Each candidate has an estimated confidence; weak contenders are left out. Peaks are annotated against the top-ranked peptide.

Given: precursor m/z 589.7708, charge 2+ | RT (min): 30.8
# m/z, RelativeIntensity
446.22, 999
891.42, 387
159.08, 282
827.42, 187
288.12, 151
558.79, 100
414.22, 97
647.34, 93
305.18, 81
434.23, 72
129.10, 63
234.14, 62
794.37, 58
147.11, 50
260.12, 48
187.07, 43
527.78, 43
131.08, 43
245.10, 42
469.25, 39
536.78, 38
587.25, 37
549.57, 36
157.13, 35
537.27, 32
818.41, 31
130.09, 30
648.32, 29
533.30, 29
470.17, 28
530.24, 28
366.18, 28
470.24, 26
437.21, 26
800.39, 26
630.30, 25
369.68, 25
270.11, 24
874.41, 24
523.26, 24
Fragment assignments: 147.11 y1, 234.14 y2, 305.18 y3, 434.23 y4, 533.30 y5, 647.34 y6, 794.37 y7, 891.42 y8, 446.22 y8²⁺, 159.08 b2, 288.12 b3, 129.10 y1-H2O, 130.09 y1-NH3, 630.30 y6-NH3, 827.42 y8-CH4SO, 874.41 y8-NH3, 414.22 y8-CH4SO²⁺, 437.21 y8-H2O²⁺, 530.24 y10-H2O²⁺, 270.11 b3-H2O, 131.08 a2, 260.12 a3, 187.07 int GE, 245.10 int PM[Oxidation], 587.25 int PM[Oxidation]NVE
Proposed sequence: TGEPM[Oxidation]NVEASK - 0.99
Mods: oxidation on M5
Chemical formula: C47H79N13O20S
Matched intensity: 85%
Backbone bonds with an ion: 9 of 10
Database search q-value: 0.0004
Protein: DNA-binding protein HU (hup, C0DBJ4)
Taxon: [Clostridium] asparagiforme
Observed mass: 1177.527 Da

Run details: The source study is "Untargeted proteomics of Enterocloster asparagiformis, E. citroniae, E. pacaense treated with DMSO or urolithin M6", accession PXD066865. The sample: material: cell lysate; treatment: vehicle (DMSO); time: 4 h. Protease: trypsin. The mass spectrometer was Orbitrap Fusion.